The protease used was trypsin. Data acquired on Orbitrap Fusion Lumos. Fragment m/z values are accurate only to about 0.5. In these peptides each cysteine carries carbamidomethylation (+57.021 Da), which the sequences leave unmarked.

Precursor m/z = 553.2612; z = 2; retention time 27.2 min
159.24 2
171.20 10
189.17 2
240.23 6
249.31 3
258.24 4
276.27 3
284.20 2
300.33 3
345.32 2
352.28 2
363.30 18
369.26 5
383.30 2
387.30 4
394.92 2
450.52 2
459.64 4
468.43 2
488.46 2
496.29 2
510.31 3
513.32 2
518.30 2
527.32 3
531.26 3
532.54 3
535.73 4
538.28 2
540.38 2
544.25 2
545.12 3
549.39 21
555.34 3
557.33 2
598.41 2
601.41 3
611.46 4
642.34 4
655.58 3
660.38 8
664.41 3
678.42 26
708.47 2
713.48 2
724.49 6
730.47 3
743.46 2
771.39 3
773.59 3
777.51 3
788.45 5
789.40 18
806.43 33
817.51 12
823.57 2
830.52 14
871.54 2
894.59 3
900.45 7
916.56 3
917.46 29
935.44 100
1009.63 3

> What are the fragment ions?
y2	276.27
y3	363.30
y4	549.39
y5	678.42
y6	806.43
y7	935.44
y7(2+)	468.43
b2	171.20
b3	300.33
b5	557.33
b6	743.46
b7	830.52
y2-H2O	258.24
y4-H2O	531.26
y5-H2O	660.38
y6-H2O	788.45
y6-NH3	789.40
y7-H2O	917.46

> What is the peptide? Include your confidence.
GIEQEWSEK (prob. 0.99)

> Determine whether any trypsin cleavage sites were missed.
It has none.

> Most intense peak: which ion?
m/z 935.44 corresponds to y7, i.e. the last 7 residues (EQEWSEK), charge 1+.

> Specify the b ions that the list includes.
b2, b3, b5, b6 and b7.

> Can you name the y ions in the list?
y2, y3, y4, y5, y6 and y7.